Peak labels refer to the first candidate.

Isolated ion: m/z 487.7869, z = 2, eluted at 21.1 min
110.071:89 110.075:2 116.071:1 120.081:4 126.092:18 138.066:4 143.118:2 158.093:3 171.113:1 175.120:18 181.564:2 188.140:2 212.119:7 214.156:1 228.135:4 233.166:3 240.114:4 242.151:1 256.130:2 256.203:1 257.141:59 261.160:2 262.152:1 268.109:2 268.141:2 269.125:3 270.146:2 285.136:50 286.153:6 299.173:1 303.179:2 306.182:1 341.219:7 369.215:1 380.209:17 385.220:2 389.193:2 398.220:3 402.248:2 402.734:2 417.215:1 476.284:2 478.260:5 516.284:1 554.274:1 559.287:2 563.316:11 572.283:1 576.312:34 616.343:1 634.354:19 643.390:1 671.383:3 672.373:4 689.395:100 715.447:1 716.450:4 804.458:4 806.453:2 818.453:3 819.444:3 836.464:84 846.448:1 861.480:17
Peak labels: 634.35 y6 | 175.12 y1 | 126.09 imm. K(ac)-17 | 861.48 y8 | 563.32 y5 | 341.22 b3 | 804.46 y7 | 158.09 y1-17 | 476.28 y4 | 143.12 a2 | 402.73 y7^2 | 171.11 b2 | 262.15 y2 | 616.34 y6-18
Assignment: IGK[Acetyl]ASTISR, probability 90%
Precursor mass error: +3.7 ppm; Taxon: Saccharomyces cerevisiae; Specificity: one end was not made by the enzyme; Order taken from the database: T6-I7

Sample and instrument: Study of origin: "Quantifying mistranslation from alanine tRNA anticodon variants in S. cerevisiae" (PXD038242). Taxonomy: Saccharomyces cerevisiae. Conditions of this sample: material: cells; medium: medium lacking leucine and uracil. Protease used: trypsin. Instrument: Orbitrap Eclipse; fragmentation: HCD.